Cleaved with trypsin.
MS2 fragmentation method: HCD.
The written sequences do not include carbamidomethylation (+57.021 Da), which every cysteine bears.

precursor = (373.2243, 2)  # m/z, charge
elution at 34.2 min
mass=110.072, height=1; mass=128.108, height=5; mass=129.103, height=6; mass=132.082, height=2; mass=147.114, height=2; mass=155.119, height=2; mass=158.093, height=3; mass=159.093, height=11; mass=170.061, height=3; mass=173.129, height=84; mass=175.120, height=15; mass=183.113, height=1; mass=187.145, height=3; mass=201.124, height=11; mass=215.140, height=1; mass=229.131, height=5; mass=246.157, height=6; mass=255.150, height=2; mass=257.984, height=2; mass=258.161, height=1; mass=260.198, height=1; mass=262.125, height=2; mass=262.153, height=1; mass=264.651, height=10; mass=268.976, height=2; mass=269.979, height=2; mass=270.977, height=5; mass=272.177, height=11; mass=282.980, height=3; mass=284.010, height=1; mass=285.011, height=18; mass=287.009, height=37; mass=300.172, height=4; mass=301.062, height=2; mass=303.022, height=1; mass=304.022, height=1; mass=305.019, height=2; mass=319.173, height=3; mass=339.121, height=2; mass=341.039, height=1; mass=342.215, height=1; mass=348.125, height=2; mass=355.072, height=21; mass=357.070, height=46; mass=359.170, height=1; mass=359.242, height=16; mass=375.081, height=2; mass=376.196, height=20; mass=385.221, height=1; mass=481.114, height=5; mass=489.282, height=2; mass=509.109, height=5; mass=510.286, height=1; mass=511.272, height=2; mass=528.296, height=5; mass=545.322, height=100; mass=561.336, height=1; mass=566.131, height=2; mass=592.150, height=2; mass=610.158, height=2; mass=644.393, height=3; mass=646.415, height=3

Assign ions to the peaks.
175.120 = y1 +R, 246.157 = y2 +A, 359.242 = y3 +I, 545.322 = y4 +W, 644.393 = y5 +V, 201.124 = b2 +TV, 158.093 = y1-NH3, 229.131 = y2-NH3, 342.215 = y3-NH3, 528.296 = y4-NH3, 264.651 = y4-NH3++, 183.113 = b2-H2O, 173.129 = a2, 272.177 = int WI-CO, 300.172 = int WI, 159.093 = imm. W

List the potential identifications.
TVWIAR
Certainty: very high

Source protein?
Serine/arginine-rich splicing factor 7 (SRSF7, Q16629), residues 39 to 44.

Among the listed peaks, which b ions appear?
b2.